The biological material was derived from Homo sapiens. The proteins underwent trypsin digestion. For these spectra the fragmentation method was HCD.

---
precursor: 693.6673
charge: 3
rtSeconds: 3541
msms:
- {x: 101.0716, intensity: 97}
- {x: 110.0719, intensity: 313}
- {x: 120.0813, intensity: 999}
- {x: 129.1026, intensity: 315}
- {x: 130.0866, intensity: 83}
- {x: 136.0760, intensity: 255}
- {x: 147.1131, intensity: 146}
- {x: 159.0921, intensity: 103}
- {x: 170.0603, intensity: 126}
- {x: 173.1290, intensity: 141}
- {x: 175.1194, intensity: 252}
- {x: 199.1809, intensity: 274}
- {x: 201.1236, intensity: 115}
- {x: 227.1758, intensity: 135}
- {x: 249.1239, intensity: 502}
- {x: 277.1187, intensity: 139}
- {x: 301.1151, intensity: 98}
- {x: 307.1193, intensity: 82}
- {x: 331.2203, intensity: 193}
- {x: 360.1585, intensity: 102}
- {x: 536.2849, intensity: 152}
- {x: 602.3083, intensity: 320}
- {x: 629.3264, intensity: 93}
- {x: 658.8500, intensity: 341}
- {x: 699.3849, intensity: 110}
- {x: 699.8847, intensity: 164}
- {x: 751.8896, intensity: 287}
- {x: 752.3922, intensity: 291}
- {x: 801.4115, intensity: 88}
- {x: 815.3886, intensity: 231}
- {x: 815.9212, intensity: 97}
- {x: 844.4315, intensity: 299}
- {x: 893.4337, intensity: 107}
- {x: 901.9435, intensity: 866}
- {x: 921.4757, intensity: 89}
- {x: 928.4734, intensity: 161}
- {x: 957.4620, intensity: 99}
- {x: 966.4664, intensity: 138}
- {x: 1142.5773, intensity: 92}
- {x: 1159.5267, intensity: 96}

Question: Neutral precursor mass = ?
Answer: The calculation (m/z − 1.00728) × 3 returns 2077.980 Da.

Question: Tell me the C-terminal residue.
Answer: Arginine, written R.

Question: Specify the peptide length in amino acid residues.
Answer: Peptide length = 19 residues.

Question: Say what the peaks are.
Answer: 175.1194 [y1], 331.2203 [y2], 602.3083 [y12 2+], 658.8500 [y13 2+], 751.8896 [y14 2+], 815.9212 [y15 2+], 844.4315 [y16 2+], 901.9435 [y17 2+], 966.4664 [y18 2+], 277.1187 [b2], 893.4337 [y17-NH3 2+], 957.4620 [y18-H2O 2+], 249.1239 [a2], 301.1151 [internal N[+0.9840]GQ], 101.0716 [imm. Q], 120.0813 [imm. F], 159.0921 [imm. W], 752.3922 [y14 2+ isotope]

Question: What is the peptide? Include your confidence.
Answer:
1. FEN[+0.9840]GQWIAETGVSGGVDRR (0.99)

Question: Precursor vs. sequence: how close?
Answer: From the calculated m/z, 693.6679, an error of -0.8 ppm follows.

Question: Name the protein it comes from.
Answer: Protein chibby homolog 1 (CBY1, Q9Y3M2), residues 54 to 72.

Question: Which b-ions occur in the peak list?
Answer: b2.

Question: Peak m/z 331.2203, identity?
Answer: At m/z 331.2203 the ion is y2, which denotes the last 2 residues (RR), charge 1+.